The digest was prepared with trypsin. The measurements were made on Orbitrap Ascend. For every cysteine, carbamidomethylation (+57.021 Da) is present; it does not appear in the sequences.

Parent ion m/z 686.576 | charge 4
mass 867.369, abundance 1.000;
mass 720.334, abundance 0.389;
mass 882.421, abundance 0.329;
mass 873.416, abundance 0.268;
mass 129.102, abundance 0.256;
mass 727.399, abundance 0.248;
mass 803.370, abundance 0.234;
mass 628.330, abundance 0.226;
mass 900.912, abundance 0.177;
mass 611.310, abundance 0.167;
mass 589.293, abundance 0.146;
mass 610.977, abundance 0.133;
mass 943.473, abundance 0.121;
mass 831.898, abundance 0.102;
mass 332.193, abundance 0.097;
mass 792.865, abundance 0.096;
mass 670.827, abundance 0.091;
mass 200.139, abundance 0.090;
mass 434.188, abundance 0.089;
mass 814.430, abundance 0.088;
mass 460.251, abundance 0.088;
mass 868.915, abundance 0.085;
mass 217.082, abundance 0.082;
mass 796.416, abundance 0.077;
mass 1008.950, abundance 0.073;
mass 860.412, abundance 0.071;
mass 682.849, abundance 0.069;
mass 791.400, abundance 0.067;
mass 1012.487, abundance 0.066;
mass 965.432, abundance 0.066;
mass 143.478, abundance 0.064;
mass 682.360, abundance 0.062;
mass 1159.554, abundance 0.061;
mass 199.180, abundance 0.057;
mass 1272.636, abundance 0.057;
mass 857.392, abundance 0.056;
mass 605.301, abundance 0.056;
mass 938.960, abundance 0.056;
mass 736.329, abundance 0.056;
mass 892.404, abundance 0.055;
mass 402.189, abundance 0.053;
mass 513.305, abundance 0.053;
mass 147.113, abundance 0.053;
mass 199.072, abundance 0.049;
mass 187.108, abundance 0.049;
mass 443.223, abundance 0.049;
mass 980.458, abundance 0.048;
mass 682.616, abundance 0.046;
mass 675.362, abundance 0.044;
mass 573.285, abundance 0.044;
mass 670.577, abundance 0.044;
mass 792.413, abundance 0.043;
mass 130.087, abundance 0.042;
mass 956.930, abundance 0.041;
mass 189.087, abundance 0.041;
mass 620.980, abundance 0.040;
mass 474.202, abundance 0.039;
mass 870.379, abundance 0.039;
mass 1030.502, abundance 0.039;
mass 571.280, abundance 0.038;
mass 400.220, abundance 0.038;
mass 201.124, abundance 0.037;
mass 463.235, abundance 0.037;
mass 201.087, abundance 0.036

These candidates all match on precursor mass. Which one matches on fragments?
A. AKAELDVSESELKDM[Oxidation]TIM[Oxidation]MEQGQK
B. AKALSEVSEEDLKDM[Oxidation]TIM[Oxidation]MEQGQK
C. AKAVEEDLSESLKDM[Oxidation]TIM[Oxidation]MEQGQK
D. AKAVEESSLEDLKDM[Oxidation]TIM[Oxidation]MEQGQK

A.

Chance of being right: 85%
Alternative assignments: AKAELDVSESELKDM[Oxidation]TIMM[Oxidation]EQGQK [10%]
What each peak is, assuming the first: 867.369 -> y(7), 720.334 -> y(6), 882.421 -> b(16) 2+, 873.416 -> b(16)-H2O 2+, 129.102 -> y(1)-H2O, 727.399 -> b(7), 803.370 -> y(7)-CH4SO, 628.330 -> b(6), 900.912 -> y(15) 2+, 589.293 -> y(5), 943.473 -> b(9), 831.898 -> b(15) 2+, 332.193 -> y(3), 670.827 -> prec-CH4SO 4+ isotope, 200.139 -> b(2), 434.188 -> y(7) 2+, 814.430 -> b(8), 460.251 -> y(4), 868.915 -> y(15)-CH4SO 2+, 217.082 -> SE internal, 796.416 -> b(8)-H2O, 1008.950 -> y(17) 2+, 1012.487 -> b(18) 2+, 965.432 -> y(16) 2+, 1159.554 -> b(11), 1272.636 -> b(12), 857.392 -> y(14) 2+, 938.960 -> b(17) 2+, 736.329 -> y(12) 2+, 892.404 -> y(15)-NH3 2+, 402.189 -> y(7)-CH4SO 2+, 513.305 -> b(5), 147.113 -> y(1), 199.072 -> SE-H2O internal, 187.108 -> VS internal, 443.223 -> y(4)-NH3, 980.458 -> y(8), 670.577 -> prec-CH4SO 4+, 130.087 -> y(1)-NH3, 189.087 -> SE-CO internal, 1030.502 -> b(10), 571.280 -> y(5)-H2O, 400.220 -> b(4), 463.235 -> b(9)-H2O 2+, 201.087 -> AE internal